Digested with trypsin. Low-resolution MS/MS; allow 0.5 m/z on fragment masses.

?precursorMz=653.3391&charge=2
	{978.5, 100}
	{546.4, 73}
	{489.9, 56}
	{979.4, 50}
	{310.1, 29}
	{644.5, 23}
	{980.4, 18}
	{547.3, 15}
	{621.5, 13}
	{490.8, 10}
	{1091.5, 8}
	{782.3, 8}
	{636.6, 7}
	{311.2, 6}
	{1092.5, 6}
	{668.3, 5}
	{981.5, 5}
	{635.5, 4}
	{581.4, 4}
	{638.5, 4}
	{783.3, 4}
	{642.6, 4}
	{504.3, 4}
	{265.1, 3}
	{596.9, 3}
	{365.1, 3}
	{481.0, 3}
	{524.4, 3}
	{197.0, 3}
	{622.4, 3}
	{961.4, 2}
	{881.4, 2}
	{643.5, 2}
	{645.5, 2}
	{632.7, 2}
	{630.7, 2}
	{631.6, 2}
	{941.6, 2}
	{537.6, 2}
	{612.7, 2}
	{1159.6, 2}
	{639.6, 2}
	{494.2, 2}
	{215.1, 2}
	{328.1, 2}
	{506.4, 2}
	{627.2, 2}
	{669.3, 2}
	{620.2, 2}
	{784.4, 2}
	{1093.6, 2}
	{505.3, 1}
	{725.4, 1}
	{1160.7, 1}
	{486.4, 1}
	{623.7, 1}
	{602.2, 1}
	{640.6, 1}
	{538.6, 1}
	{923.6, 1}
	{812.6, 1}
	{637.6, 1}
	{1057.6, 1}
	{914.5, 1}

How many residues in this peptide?
Residues: 12.

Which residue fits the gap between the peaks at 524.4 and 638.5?
A gap of 114.1 fits asparagine (N), residue mass 114.0.

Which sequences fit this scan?
- LTLPVNSSEAM(ox)K	0.99

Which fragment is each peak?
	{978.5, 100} [y9]
	{546.4, 73} [y10++]
	{489.9, 56} [y9++]
	{979.4, 50} [y9 13C]
	{310.1, 29} [b3-H2O]
	{644.5, 23} [precursor-H2O++]
	{980.4, 18} [n/a]
	{547.3, 15} [n/a]
	{621.5, 13} [b6-NH3]
	{490.8, 10} [n/a]
	{1091.5, 8} [y10]
	{782.3, 8} [y7]
	{636.6, 7} [n/a]
	{311.2, 6} [n/a]
	{1092.5, 6} [y10 13C]
	{668.3, 5} [y6]
	{981.5, 5} [n/a]
	{635.5, 4} [n/a]
	{581.4, 4} [y5]
	{638.5, 4} [b6]
	{783.3, 4} [y7 13C]
	{642.6, 4} [n/a]
	{504.3, 4} [n/a]
	{265.1, 3} [n/a]
	{596.9, 3} [y11++]
	{365.1, 3} [y3]
	{481.0, 3} [n/a]
	{524.4, 3} [b5]
	{197.0, 3} [b2-H2O]
	{622.4, 3} [b6-NH3 13C]
	{961.4, 2} [y9-NH3]
	{881.4, 2} [y8]
	{643.5, 2} [n/a]
	{645.5, 2} [n/a]
	{632.7, 2} [n/a]
	{630.7, 2} [n/a]
	{631.6, 2} [n/a]
	{941.6, 2} [n/a]
	{537.6, 2} [n/a]
	{612.7, 2} [n/a]
	{1159.6, 2} [n/a]
	{639.6, 2} [b6 13C]
	{494.2, 2} [y4]
	{215.1, 2} [n/a]
	{328.1, 2} [n/a]
	{506.4, 2} [n/a]
	{627.2, 2} [n/a]
	{669.3, 2} [y6 13C]
	{620.2, 2} [n/a]
	{784.4, 2} [n/a]
	{1093.6, 2} [n/a]
	{505.3, 1} [n/a]
	{725.4, 1} [b7]
	{1160.7, 1} [n/a]
	{486.4, 1} [n/a]
	{623.7, 1} [n/a]
	{602.2, 1} [n/a]
	{640.6, 1} [n/a]
	{538.6, 1} [n/a]
	{923.6, 1} [n/a]
	{812.6, 1} [n/a]
	{637.6, 1} [n/a]
	{1057.6, 1} [n/a]
	{914.5, 1} [n/a]

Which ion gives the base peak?
The ion observed at m/z 978.5 is y9. It represents the last 9 residues (PVNSSEAMK), charge 1+.

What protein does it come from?
GBS Bsp-like repeat-containing protein (QP229_09800, A0AAW6XXK7, Streptococcus agalactiae), residues 63 to 74; number of other genes with the same peptide: 5.

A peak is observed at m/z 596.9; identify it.
Ion: y11++. m/z: 596.9. Corresponds to the last 11 residues (TLPVNSSEAMK), charge 2+.